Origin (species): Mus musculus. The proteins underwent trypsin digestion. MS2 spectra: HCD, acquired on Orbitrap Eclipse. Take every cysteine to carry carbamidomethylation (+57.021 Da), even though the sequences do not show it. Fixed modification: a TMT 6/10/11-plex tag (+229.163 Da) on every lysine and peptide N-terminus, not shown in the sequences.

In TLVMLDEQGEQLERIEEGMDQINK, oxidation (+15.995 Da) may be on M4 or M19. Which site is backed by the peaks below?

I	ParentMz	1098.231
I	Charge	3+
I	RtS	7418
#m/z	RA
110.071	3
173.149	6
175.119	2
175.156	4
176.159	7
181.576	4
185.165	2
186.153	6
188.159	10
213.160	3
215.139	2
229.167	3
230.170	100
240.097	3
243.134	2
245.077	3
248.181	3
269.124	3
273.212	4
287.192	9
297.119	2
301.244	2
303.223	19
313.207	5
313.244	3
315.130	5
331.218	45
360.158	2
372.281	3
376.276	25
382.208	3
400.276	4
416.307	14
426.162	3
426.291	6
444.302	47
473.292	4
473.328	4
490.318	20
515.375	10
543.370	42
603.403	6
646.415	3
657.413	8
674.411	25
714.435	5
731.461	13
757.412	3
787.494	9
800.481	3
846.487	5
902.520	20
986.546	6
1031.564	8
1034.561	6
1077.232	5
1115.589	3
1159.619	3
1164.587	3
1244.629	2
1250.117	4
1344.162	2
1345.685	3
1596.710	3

The fragment evidence, b4 at 674.411, b5 at 787.494 and b6 at 902.520, agrees with M19 but not with M4. Result: site M19, TLVMLDEQGEQLERIEEGM[Oxidation]DQINK.

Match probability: 99%
Fragment matches: y1 376.276, y2 490.318, y3 603.403, y4 731.461, y5 846.487, b1 331.218, b2 444.302, b3 543.370, b4 674.411, b5 787.494, b6 902.520, b7 1031.564, b8 1159.619, b10 1345.685, y2-17 473.292, y4-17 714.435, y7-64 986.546, y8-64 1115.589, y9-64 1244.629, b2-18 426.291, a1 303.223, a2 416.307, a3 515.375, a4 646.415, internal LV-28 185.165, internal LV 213.160, internal LE-28 215.139, internal LE 243.134, internal DE 245.077, internal EQG-18 297.119, internal EQG 315.130, internal MLD 360.158, cleaved tag 230.170